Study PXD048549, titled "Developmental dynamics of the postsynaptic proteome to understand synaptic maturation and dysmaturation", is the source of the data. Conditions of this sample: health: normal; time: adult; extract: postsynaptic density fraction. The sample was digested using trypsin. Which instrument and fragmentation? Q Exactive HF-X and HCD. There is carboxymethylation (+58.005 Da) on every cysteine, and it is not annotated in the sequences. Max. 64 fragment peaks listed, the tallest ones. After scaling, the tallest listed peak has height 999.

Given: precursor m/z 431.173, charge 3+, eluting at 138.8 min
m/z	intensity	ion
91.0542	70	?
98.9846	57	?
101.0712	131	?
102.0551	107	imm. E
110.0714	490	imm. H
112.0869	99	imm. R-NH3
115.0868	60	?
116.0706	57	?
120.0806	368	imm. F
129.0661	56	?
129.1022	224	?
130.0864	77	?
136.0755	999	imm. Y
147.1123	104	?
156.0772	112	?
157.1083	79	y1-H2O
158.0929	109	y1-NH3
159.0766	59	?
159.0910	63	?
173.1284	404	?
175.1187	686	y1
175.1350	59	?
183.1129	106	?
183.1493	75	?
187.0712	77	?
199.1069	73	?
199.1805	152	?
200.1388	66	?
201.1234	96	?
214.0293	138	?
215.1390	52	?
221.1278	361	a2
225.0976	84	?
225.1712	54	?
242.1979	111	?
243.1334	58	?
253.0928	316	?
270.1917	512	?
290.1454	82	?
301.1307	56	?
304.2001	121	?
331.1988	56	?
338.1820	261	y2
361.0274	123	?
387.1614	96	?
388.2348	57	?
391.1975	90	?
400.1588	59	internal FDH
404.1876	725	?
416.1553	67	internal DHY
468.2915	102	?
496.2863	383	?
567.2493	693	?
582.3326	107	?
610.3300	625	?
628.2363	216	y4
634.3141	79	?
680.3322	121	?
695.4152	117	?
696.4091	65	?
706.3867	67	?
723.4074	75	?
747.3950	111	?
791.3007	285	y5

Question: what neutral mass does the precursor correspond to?
Neutral mass = 3 × (m/z − 1.00728) = 1290.497 Da.

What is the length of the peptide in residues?
9 residues.

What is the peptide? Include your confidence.
TFDHYCEYR
Estimated probability: 99%